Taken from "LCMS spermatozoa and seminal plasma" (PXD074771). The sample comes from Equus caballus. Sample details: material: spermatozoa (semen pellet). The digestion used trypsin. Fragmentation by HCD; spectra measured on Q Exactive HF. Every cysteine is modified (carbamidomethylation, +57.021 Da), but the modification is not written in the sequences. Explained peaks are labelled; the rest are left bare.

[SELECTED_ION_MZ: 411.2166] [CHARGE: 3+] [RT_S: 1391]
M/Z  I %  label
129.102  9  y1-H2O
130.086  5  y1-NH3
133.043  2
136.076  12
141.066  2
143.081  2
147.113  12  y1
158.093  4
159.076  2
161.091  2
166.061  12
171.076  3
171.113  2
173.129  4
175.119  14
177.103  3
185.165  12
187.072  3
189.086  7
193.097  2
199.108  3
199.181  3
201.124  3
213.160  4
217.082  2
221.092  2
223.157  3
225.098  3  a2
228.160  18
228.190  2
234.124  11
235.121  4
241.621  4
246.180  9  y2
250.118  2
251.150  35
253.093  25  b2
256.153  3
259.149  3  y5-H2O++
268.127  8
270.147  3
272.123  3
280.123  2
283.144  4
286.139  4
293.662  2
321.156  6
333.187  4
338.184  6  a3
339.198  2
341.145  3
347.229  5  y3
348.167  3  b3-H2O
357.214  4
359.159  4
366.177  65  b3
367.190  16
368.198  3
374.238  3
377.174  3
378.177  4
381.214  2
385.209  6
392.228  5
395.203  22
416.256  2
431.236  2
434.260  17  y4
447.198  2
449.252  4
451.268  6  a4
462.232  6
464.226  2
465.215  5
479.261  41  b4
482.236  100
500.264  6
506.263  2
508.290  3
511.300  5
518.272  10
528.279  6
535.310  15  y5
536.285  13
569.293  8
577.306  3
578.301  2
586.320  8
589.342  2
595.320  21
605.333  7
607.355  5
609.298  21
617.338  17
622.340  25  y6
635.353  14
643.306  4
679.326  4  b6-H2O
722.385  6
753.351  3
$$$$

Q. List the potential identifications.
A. DHLLMSTSTVK
Probability: 0.99
Another precursor seems to contribute: IHPTSVISGYR/3 at m/z 410.56, with y1 175.119, b2 251.150, y3 395.203, b4 449.252, y4 482.236, b5 536.285, y5 595.320, b6 635.353